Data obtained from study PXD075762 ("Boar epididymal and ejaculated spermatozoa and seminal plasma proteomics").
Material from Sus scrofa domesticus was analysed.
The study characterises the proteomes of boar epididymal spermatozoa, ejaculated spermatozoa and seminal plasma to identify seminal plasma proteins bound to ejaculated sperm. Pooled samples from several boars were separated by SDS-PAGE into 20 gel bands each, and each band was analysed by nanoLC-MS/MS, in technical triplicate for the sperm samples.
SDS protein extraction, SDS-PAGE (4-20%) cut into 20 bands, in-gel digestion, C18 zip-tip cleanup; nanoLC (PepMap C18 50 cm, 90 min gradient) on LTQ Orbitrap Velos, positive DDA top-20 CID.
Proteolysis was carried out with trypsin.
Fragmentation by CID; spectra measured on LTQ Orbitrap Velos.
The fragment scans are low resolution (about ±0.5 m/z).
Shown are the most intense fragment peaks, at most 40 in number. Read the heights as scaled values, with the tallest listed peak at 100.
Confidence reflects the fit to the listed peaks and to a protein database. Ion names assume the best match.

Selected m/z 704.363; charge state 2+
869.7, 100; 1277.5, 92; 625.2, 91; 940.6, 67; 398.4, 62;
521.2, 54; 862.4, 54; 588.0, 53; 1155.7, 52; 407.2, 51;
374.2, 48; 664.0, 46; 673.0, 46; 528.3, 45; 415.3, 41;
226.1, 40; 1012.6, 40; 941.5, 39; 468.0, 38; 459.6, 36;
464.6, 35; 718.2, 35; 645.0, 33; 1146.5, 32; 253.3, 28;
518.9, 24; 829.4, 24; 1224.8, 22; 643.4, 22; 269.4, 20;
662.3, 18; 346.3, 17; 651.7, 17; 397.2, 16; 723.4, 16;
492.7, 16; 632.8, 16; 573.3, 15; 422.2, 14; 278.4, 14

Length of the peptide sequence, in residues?
The peptide is 13 residues long.

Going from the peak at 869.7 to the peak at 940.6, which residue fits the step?
Here the gap is 70.9, a match for alanine (A) with its residue mass of 71.0.

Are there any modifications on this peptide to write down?
Yes. Modification list: oxidation on M13.

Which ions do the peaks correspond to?
b8 869.7, b9 940.6, y8 862.4, b11 1155.7, b5-H2O 528.3, b9 13C 941.5, y4 468.0, y2 253.3, b12-H2O 1224.8, b6 643.4, b3 346.3

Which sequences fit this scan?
{"TPFISPLLASQSM(+15.99)": "very high, 99%"}

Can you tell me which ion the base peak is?
m/z 869.7 is b8: the first 8 residues (TPFISPLL), charge 1+.

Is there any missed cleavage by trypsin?
Zero missed sites.

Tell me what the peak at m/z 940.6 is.
It is b9 at m/z 940.6: the first 9 residues (TPFISPLLA), charge 1+.